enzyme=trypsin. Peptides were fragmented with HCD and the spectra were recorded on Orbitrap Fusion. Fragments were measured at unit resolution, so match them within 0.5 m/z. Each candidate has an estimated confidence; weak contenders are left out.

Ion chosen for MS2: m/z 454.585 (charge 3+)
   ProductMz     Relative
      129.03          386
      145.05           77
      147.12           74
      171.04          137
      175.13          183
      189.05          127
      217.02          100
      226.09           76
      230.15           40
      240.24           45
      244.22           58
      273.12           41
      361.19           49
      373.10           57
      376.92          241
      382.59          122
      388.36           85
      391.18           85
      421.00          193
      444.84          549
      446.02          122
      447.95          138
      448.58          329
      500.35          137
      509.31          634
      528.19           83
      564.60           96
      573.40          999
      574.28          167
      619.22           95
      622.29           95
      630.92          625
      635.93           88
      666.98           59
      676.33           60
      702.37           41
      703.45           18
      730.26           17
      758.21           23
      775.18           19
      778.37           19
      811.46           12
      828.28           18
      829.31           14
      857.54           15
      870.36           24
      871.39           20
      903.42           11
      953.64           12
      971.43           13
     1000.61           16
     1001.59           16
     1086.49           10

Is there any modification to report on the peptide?
The answer is no.

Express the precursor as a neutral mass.
The value is 1360.733 Da, the product of (m/z − 1.00728) and 3.

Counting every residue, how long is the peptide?
It contains 11 residues.

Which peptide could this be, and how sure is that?
TDKEIRETLTR
Probability: 99%

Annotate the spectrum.
y1 175.13
y5 619.22
y6^2+ 388.36
y7^2+ 444.84
y8^2+ 509.31
y9^2+ 573.40
y9^3+ 382.59
y10^2+ 630.92
y10^3+ 421.00
b2 217.02
b9 1086.49
y8-18^2+ 500.35
a2 189.05
y9-18^2+ or y9-17^2+ 564.60
y10-17^2+ or y10-18^2+ 622.29
precursor-18^3+ 448.58